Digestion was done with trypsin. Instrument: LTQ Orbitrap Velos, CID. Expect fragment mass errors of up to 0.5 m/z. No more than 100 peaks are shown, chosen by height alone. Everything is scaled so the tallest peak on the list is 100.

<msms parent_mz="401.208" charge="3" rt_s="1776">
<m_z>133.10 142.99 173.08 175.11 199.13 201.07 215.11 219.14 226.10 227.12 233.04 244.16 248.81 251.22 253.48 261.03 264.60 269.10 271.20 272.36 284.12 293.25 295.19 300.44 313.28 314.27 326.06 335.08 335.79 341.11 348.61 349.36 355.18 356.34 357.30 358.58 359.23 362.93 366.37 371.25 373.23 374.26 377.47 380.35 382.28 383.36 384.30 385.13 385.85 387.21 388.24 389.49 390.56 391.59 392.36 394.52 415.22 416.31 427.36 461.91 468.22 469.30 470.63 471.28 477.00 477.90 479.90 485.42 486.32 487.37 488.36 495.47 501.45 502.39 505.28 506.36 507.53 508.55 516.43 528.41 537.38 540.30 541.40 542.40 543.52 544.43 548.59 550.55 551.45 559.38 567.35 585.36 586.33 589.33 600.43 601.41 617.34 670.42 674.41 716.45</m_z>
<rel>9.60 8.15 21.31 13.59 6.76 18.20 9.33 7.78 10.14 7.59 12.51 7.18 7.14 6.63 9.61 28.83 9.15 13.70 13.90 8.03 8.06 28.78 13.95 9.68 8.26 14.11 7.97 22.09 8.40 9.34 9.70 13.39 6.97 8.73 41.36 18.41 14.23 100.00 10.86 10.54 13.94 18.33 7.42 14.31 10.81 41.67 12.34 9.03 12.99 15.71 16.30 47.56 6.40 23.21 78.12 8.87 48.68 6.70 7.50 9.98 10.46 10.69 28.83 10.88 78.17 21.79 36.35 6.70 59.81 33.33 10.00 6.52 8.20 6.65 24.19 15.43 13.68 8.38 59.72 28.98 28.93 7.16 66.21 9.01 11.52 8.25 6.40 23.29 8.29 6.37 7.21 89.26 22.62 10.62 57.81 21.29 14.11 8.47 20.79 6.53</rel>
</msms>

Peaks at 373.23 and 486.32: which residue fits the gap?
The observed gap, 113.09, agrees with the residue mass of leucine or isoleucine (L/I), 113.08.

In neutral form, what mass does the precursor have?
1200.602 Da, which is the difference m/z − 1.00728 multiplied by 3.

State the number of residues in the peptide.
Residues: 10.

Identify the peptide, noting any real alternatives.
DKEIMGLMHK
Posterior probability: 0.99
Alternatives: nothing close

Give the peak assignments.
y2+: 284.12
y3+: 415.22
y5+: 585.36
y5++: 293.25
y6+: 716.45
y8++: 479.90
y9+++: 362.93
b2+: 244.16
b3+: 373.23
b4+: 486.32
b5+: 617.34
b6+: 674.41
b7++: 394.52
b3-H2O+: 355.18
y4+ or b9++: 528.41
y3+ isotope: 416.31
y5+ isotope: 586.33